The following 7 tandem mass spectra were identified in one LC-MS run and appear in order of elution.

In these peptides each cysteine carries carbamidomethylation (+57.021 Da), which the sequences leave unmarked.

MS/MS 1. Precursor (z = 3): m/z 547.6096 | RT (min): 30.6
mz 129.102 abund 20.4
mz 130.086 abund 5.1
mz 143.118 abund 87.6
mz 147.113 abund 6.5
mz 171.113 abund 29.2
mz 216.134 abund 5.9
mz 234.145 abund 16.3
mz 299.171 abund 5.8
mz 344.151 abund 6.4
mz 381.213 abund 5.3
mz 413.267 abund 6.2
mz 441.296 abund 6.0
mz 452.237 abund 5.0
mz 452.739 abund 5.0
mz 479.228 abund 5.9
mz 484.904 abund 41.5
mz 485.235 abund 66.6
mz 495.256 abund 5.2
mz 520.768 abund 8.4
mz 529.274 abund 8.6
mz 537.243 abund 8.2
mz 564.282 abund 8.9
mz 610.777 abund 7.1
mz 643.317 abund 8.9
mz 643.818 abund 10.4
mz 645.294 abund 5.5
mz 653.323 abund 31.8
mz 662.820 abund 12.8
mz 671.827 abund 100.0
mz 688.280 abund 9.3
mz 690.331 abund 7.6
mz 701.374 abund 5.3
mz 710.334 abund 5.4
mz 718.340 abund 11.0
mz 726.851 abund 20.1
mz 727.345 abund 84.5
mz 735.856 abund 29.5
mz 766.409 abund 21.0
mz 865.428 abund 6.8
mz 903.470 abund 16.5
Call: GIQGGTSHHLGTNFSK
Reliability: 0.99
Theoretical neutral mass: 1639.8067 Da | Explained intensity: 73% | Taxon: Candida albicans
Fragment ions:
129.102  y1-18
130.086  y1-17
143.118  a2
147.113  y1
171.113  b2
216.134  y2-18
234.145  y2
299.171  b3
381.213  y3
452.237  y8(2+)
452.739  y8(2+) 13C
495.256  y4
520.768  y9(2+)
564.282  y10(2+)
643.317  y12(2+)
643.818  y12(2+) 13C
653.323  y6
662.820  y13-18(2+)
671.827  y13(2+)
726.851  y14-18(2+)
727.345  y14-17(2+)
735.856  y14(2+)
766.409  y7
903.470  y8

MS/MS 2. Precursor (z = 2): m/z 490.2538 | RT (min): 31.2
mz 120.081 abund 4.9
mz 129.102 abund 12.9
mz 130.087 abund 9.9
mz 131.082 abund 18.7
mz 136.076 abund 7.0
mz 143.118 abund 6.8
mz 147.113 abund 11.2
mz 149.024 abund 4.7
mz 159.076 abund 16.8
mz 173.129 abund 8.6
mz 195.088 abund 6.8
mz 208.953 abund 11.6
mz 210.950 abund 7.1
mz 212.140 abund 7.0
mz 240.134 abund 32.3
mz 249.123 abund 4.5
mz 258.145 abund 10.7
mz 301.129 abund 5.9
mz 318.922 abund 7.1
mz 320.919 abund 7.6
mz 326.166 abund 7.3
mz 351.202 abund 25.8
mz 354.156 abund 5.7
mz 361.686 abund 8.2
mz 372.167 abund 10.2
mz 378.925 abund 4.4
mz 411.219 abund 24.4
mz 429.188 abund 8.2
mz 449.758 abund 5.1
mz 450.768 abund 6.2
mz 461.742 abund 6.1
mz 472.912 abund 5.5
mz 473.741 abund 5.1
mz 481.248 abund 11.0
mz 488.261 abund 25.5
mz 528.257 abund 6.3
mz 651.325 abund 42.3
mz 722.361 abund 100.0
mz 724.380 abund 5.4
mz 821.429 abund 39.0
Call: GTVAYHGFK
Reliability: 0.99
Theoretical neutral mass: 978.4923 Da | Explained intensity: 80% | Taxon: Candida albicans
Fragment ions:
120.081  F immonium
129.102  y1-18
130.087  y1-17
131.082  a2
136.076  Y immonium
147.113  y1
159.076  b2
195.088  int. HG
240.134  b3-18
258.145  b3
301.129  int. YH
326.166  y5(2+)
351.202  y3
361.686  y6(2+)
372.167  int. AYH
411.219  y7(2+)
429.188  int. AYHG
461.742  y8(2+)
481.248  parent-18(2+)
488.261  y4
651.325  y5
722.361  y6
821.429  y7

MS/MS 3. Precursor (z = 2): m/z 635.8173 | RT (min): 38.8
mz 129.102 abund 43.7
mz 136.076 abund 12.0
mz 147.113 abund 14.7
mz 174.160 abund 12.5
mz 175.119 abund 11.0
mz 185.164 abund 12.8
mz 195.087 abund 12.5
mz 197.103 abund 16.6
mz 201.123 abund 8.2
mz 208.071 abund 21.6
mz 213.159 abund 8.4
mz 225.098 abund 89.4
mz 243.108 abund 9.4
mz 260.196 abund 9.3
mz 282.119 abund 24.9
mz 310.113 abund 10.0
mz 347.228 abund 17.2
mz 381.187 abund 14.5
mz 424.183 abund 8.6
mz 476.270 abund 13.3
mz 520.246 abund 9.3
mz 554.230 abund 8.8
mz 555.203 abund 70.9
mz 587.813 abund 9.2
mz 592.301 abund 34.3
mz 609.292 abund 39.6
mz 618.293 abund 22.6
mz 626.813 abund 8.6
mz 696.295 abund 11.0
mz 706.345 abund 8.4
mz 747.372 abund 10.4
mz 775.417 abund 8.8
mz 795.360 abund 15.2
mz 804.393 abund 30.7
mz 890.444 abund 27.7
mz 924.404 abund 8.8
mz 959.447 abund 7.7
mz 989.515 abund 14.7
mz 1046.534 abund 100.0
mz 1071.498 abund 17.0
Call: SHGVDEAVESLK
Reliability: 0.99
Theoretical neutral mass: 1269.6201 Da | Explained intensity: 59% | Taxon: Candida albicans
Fragment ions:
129.102  y1-18
147.113  y1
195.087  int. HG
197.103  a2
201.123  int. SL
225.098  b2
260.196  y2
282.119  b3
347.228  y3
381.187  b4
476.270  y4
592.301  y11(2+)
626.813  parent-18(2+)
696.295  b7
775.417  y7
795.360  b8
890.444  y8
924.404  b9
989.515  y9
1046.534  y10

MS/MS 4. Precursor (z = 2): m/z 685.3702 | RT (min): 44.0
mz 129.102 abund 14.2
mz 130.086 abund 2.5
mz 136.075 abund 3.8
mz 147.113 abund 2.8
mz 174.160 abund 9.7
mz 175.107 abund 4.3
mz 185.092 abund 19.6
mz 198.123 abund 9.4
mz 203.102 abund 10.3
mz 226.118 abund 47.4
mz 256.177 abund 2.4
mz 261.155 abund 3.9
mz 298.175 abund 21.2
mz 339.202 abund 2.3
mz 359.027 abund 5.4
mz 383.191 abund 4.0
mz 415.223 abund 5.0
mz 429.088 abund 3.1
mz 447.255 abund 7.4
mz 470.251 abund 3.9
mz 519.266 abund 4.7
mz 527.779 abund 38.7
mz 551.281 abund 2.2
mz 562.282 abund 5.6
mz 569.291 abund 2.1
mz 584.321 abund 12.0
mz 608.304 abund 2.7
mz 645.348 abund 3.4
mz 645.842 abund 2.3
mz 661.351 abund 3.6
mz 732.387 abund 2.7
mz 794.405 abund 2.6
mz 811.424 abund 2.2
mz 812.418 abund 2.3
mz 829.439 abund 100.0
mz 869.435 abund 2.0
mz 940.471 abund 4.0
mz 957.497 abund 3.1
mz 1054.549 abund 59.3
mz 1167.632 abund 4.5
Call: TTLPQPAVDSVNK
Reliability: 0.99
Theoretical neutral mass: 1368.7249 Da | Explained intensity: 92% | Taxon: Candida albicans
Fragment ions:
129.102  y1-18
130.086  y1-17
147.113  y1
175.107  a2
185.092  b2-18
198.123  int. PQ-28
203.102  b2
226.118  int. PQ
261.155  y2
298.175  b3-18
339.202  int. LPQ
383.191  int. PAVD
415.223  y8(2+)
447.255  y4
470.251  y9-18(2+)
519.266  y10-17(2+)
527.779  y10(2+)
562.282  y5
569.291  int. PAVDSV
584.321  y11(2+)
608.304  int. PQPAVD
661.351  y6
732.387  y7
811.424  y8-18
812.418  y8-17
829.439  y8
940.471  y9-17
957.497  y9
1054.549  y10
1167.632  y11

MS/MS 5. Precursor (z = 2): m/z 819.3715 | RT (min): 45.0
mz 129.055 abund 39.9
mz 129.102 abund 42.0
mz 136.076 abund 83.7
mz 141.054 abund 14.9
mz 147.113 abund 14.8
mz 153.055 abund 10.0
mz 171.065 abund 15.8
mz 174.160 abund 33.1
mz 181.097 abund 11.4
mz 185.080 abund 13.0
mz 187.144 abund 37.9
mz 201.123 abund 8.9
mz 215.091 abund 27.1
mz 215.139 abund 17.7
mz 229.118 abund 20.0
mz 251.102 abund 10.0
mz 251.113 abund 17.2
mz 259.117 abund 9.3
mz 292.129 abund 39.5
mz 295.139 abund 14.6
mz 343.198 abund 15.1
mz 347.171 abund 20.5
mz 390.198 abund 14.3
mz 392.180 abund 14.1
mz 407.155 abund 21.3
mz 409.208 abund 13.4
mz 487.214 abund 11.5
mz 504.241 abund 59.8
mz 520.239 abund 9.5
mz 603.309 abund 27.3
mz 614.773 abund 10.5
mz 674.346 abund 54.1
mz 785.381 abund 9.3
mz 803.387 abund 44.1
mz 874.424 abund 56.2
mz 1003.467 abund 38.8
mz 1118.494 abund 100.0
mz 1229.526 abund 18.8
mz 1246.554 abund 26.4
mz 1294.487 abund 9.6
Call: LDYQDEAEAVNNEK
Reliability: 0.99
Theoretical neutral mass: 1636.7217 Da | Explained intensity: 69%
Fragment ions:
129.102  y1-18
136.076  Y immonium
147.113  y1
201.123  a2
229.118  b2
292.129  int. YQ
390.198  y3
392.180  b3
407.155  int. DYQ
487.214  y4-17
504.241  y4
520.239  b4
603.309  y5
614.773  y11-18(2+)
674.346  y6
785.381  y7-18
803.387  y7
874.424  y8
1003.467  y9
1118.494  y10
1229.526  y11-17
1246.554  y11

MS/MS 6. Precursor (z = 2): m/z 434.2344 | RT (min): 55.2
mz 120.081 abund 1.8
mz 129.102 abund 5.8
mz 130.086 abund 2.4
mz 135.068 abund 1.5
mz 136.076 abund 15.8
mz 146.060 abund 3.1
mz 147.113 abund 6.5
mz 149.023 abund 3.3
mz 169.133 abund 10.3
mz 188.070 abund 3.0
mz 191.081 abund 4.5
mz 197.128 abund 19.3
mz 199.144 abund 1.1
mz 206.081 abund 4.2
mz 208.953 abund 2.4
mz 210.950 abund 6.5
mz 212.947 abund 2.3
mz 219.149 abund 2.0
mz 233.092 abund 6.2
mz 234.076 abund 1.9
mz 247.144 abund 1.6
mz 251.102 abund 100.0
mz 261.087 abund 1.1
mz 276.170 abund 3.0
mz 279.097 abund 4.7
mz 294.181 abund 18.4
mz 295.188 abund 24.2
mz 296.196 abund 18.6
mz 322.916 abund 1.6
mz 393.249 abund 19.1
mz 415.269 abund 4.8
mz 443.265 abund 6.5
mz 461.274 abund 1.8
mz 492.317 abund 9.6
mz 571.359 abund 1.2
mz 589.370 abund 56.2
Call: DYPVVFK
Reliability: 0.99
Theoretical neutral mass: 866.4538 Da | Explained intensity: 87% | Taxon: Candida albicans
Fragment ions:
120.081  F immonium
129.102  y1-18
130.086  y1-17
136.076  Y immonium
147.113  y1
169.133  int. PV-28
197.128  int. PV
199.144  int. VV
219.149  int. VF-28
247.144  int. VF
251.102  a2
261.087  b2-18
276.170  y2-18
279.097  b2
294.181  y2
295.188  y5(2+)
296.196  int. PVV
393.249  y3
443.265  int. PVVF
492.317  y4
589.370  y5

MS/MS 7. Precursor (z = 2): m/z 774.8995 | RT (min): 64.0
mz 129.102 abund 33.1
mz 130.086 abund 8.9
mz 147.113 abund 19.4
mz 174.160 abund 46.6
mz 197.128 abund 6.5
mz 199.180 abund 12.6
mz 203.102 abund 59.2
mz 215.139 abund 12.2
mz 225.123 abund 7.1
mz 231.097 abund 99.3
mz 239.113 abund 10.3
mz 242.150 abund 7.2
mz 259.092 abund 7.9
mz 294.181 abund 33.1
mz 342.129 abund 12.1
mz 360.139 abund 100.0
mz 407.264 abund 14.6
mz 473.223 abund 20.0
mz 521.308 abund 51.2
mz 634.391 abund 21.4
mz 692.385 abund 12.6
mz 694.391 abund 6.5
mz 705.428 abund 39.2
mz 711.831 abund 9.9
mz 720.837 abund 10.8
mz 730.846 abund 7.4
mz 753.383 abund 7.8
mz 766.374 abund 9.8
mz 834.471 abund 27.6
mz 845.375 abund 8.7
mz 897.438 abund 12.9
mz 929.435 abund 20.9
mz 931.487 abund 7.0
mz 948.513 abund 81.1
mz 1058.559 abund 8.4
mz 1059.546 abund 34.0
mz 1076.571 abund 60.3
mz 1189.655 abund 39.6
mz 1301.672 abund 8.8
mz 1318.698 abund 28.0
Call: TEELQNEAINLFK
Reliability: 0.99
Theoretical neutral mass: 1547.7831 Da | Explained intensity: 80% | Taxon: Candida albicans
Fragment ions:
129.102  y1-18
130.086  y1-17
147.113  y1
203.102  a2
231.097  b2
242.150  int. LQ
259.092  int. EE
294.181  y2
342.129  b3-18
360.139  b3
407.264  y3
473.223  b4
521.308  y4
634.391  y5
705.428  y6
834.471  y7
931.487  y8-17
948.513  y8
1058.559  y9-18
1059.546  y9-17
1076.571  y9
1189.655  y10
1301.672  y11-17
1318.698  y11

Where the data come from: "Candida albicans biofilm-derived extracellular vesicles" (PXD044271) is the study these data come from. Derived from Candida albicans. The sample: strain: SC5314; material: biofilm-derived extracellular vesicles; medium: RPMI 1640 with HEPES; time: 48 h biofilm growth. Proteolysis: trypsin. The data come from Q Exactive HF.